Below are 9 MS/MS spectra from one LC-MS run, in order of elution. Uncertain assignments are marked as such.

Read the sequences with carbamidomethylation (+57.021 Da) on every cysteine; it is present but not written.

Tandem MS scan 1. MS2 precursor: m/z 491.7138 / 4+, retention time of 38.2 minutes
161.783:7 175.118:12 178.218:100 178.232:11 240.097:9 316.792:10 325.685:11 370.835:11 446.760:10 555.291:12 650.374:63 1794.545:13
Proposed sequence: EQCCYNCGK(gg)PGHLAR
ID confidence: fairly high, 90%
Elemental formula: C78H122N28O26S3
Order not fixed by the main ion series: E1-N6, C7-G8, P10-A14
Fragment ions: y1 at 175.118 | b2-H2O at 240.097 | y6++ at 325.685 | y7++ at 446.760 | y9++ at 555.291 | y6 at 650.374

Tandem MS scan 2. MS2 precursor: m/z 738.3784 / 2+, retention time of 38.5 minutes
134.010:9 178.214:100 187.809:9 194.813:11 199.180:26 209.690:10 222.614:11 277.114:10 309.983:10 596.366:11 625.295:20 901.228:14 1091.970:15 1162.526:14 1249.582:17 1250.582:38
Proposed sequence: LISGEEHFSSK(gg)K
ID confidence: low, 50%
Alternative assignments: LISGEEHFSSKK(gg) [very low, 10%]
Fragment ions under the best match: a2 at 199.180 | y10++ at 625.295 | y9 at 1162.526 | y10 at 1249.582

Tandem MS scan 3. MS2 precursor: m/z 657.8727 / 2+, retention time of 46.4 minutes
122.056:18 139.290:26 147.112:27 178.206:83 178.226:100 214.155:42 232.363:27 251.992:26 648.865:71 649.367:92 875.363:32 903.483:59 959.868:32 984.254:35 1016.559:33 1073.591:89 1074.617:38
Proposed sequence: QIGLK(gg)NEASLK
ID confidence: fairly high, 85%
Elemental formula: C56H99N17O19
Order not fixed by the main ion series: Q1-I2, K5-L10
Fragment ions: y1 at 147.112 | a2 at 214.155 | precursor-H2O++ at 648.865 | precursor-NH3++ at 649.367 | y7 at 903.483 | y8 at 1016.559 | y9 at 1073.591

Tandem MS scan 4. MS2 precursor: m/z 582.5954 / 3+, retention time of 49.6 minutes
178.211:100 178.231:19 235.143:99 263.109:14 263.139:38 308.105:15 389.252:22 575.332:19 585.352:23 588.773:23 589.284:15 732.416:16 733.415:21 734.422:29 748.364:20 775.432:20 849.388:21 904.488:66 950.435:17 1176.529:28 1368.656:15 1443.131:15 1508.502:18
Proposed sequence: YVFCPETTDDEK(gg)K
ID confidence: fairly high, 90%
Elemental formula: C75H112N18O28S
Order not fixed by the main ion series: Y1-V2, F3-C4, P5-E6, T8-E11, K12-K13
Fragment ions: a2 at 235.143 | b2 at 263.139 | y2 at 389.252 | y9++ at 588.773 | y6 at 849.388 | y7 at 950.435 | y9 at 1176.529

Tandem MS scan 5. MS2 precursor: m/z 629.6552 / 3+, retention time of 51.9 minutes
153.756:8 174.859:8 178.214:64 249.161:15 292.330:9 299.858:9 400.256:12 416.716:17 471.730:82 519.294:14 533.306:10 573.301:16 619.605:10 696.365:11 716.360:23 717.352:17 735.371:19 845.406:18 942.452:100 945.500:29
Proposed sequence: YLK(gg)SEPIPESNDGPVK
ID confidence: fairly high, 90%
Elemental formula: C83H131N21O29
Order not fixed by the main ion series: Y1-K3, S4-E5, S10-D12, G13-K16
Fragment ions: a2 at 249.161 | y4 at 400.256 | b6++ at 416.716 | y9++ at 471.730 | b3 at 519.294 | y7 at 716.360 | b5-H2O at 717.352 | b5 at 735.371 | y8 at 845.406 | y9 at 942.452 | b7 at 945.500

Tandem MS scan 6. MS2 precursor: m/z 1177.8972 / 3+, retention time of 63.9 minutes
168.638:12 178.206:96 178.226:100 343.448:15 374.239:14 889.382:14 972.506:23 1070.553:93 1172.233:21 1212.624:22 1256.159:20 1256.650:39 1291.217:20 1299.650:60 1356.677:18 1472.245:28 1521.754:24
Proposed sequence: SSEDATDDISSGNIPVLQK(gg)DKDNTNVNADVQK
ID confidence: very low, 30%
Alternative assignments: SSEDATDDISSGNIPVLQKDK(gg)DNTNVNADVQK [very low, 25%]
Fragment ions under the best match: y3 at 374.239 | y16++ at 972.506 | y18++ at 1070.553 | precursor-NH3+++ at 1172.233 | y21++ at 1212.624 | y22++ at 1256.159 | y22++ M+1 at 1256.650 | y23++ at 1299.650 | y27++ at 1521.754

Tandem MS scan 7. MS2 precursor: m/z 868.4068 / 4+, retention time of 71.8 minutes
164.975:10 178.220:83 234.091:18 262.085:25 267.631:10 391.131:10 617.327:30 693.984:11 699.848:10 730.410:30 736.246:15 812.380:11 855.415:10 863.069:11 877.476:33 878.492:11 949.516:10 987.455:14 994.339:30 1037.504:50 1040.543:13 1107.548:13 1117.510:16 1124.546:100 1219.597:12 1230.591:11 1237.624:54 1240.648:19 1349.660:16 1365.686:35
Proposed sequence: CTESEEEEVTKGK(gg)ENQLQLSCFINQEVK
ID confidence: low, 45%
Alternative assignments: CTESEEEEVTK(gg)GKENQLQLSCFINQEVK [low, 40%]
Fragment ions under the best match: a2 at 234.091 | b2 at 262.085 | b3 at 391.131 | y5 at 617.327 | y6 at 730.410 | b6 at 736.246 | y7 at 877.476 | b8 at 994.339 | y8 at 1037.504 | b18++ at 1117.510 | y9 at 1124.546 | y10-H2O at 1219.597 | y10 at 1237.624 | y11 at 1365.686

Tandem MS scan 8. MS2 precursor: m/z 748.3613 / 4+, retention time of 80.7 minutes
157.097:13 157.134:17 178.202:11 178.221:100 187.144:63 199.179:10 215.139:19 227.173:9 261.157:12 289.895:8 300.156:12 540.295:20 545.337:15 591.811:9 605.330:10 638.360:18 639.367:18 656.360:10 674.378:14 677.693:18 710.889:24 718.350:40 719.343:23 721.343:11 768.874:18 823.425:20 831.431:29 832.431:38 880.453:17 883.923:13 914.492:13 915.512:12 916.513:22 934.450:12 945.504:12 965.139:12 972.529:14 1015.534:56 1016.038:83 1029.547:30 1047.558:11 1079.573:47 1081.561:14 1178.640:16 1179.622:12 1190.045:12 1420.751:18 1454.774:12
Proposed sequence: VGFYGAHFGDLDEQEFVYK(gg)EPSITK
ID confidence: fairly high, 90%
Elemental formula: C138H196N32O43
Order not fixed by the main ion series: V1-G2, F3-Q14, E15-F16, P21-K25
Fragment ions: b2 at 157.097 | y8++ at 540.295 | y5 at 545.337 | y6-H2O at 656.360 | y6 at 674.378 | y7 at 916.513 | y8 at 1079.573 | y9 at 1178.640 | y19-NH3++ at 1190.045 | y11 at 1454.774

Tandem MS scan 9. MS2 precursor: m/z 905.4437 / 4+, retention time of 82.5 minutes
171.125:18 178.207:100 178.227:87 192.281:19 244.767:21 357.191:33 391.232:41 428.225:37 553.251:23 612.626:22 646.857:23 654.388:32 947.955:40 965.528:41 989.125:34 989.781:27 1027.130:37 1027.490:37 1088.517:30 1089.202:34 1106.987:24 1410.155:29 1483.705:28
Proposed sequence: NK(gg)ALLFSNNTQELHPDPFQTEDPFKSDPFK
ID confidence: low, 60%
Fragment ions: b2 at 357.191 | y3 at 391.232 | b3 at 428.225 | b5 at 654.388 | y16++ at 947.955 | y8 at 965.528 | y25+++ at 989.125

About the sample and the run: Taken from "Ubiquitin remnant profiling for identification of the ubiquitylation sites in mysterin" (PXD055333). The sample originates from Homo sapiens. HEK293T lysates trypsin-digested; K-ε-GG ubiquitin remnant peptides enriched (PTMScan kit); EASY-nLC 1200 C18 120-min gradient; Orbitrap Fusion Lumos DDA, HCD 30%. Digestion was done with trypsin. The fragmentation method was HCD, and the measurements were made on Orbitrap Fusion Lumos.